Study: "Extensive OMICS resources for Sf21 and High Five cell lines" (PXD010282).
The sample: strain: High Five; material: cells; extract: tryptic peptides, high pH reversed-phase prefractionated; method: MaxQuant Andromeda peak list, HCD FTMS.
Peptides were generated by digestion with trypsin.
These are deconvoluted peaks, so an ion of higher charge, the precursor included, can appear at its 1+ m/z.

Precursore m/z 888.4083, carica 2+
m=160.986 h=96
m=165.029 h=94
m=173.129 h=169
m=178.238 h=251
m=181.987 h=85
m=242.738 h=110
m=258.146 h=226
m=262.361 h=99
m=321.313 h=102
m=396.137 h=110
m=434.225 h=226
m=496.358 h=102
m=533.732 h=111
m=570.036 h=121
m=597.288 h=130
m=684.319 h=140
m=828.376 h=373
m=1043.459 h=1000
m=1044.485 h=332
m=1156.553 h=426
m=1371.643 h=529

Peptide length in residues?
17 residues.

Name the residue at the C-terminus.
K = lysine.

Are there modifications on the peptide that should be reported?
Yes, oxidation on M4.

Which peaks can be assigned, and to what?
| m/z | ion |
|---|---|
| 434.225 | y4 |
| 597.288 | y5 |
| 684.319 | y6 |
| 828.376 | y8 |
| 1043.459 | y10 |
| 1156.553 | y11 |
| 1371.643 | y13 |
| 258.146 | b3 |
| 173.129 | a2 |

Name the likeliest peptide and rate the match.
SIGM(ox)SQISQGSSYGTEK
Probability correct: 99%
Close rivals: none

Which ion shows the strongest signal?
The peak at m/z 1043.459 belongs to y10, i.e. the last 10 residues (SQGSSYGTEK), charge 1+.

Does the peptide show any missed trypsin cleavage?
Zero missed sites.

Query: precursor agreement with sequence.
The error is -1.3 ppm, given a calculated m/z of 888.4094.